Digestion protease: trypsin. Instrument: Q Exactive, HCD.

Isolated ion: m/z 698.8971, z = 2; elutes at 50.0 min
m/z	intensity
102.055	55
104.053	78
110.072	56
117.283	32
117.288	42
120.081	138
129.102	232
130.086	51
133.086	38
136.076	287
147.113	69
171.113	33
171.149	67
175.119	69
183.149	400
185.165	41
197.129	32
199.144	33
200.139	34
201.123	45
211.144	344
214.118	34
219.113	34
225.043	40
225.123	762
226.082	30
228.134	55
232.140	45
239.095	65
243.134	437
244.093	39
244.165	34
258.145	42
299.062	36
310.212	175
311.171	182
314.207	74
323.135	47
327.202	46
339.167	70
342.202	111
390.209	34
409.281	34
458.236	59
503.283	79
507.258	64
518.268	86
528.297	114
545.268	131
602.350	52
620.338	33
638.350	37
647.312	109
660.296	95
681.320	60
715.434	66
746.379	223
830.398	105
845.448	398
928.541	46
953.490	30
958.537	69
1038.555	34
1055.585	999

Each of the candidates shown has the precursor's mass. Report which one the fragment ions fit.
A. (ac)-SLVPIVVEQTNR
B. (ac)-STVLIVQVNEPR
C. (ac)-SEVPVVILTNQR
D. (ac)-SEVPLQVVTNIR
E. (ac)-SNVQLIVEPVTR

The answer is A. For the b and y ions, the match counts are 11 for A, 1 for B, 2 for C, 2 for D and 2 for E.

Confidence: confident, 99%
Ion assignments: 102.06 a1; 171.15 internal VV-CO; 175.12 y1; 183.15 internal PI-CO; 197.13 internal VP; 199.14 internal VV; 211.14 internal PI; 225.12 b2-H2O; 243.13 b2; 310.21 internal LVP; 314.21 a3; 342.20 b3; 390.21 y3; 409.28 internal VPIV; 518.27 y4; 528.30 y9^2; 647.31 y5; 746.38 y6; 845.45 y7; 958.54 y8; 1038.56 y9-NH3; 1055.59 y9